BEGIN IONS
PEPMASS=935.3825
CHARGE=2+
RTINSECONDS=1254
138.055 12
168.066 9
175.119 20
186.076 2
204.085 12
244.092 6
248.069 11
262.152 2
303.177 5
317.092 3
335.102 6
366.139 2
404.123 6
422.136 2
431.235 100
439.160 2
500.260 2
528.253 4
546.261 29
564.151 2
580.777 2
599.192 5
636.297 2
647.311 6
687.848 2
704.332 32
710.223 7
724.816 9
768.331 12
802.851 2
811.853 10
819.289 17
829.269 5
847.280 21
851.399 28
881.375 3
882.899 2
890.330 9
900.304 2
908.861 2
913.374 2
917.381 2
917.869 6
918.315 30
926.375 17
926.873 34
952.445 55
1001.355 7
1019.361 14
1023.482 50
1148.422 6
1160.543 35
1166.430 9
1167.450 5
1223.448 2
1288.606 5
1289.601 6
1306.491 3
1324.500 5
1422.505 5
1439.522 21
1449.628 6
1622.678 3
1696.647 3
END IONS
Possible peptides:
* SC(+57.02)SSC(+57.02)QHATFGTN(+0.98)GAQR, probability 0.99
Formula: C72H112N26O29S2 | Theoretical neutral mass: 1868.7530 Da | Backbone bonds with an ion: 14 of 16 | Protein match: Histidine-rich glycoprotein (HRG, P04196) | Protein positions: 323-339 | Species: Homo sapiens | Measured neutral mass: 1868.750 Da
Explained peaks:
- y1, 175.119
- int(N(+0.98)GA), 244.092
- b2, 248.069
- y2, 303.177
- b3-H2O, 317.092
- b3, 335.102
- b4-H2O, 404.123
- b4, 422.136
- y4, 431.235
- y5, 546.261
- b5-H2O, 564.151
- y11 2+, 580.777
- y12-NH3 2+, 636.297
- y6, 647.311
- y7, 704.332
- b6, 710.223
- y13 2+, 724.816
- y14 2+, 768.331
- y15-H2O 2+, 802.851
- y15 2+, 811.853
- a7, 819.289
- b7-H2O, 829.269
- b7, 847.280
- y8, 851.399
- b8-H2O, 900.304
- b8, 918.315
- parent-H2O 2+, 926.375
- parent-NH3 2+, 926.873
- y9, 952.445
- b9-H2O, 1001.355
- b9, 1019.361
- y10, 1023.482
- b10-H2O, 1148.422
- y11, 1160.543
- b10, 1166.430
- b11, 1223.448
- y12, 1288.606
- y12 iso1, 1289.601
- b12-H2O, 1306.491
- b12, 1324.500
- b13-NH3, 1422.505
- b13, 1439.522
- y15, 1622.678

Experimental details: Biological source: Homo sapiens. Experimental condition: material: serum antibodies; clinical group: pemphigus; extract: desmoglein affinity-purified (bound) fraction; method: LC-MS/MS, Q Exactive Plus. Fragmentation | HCD.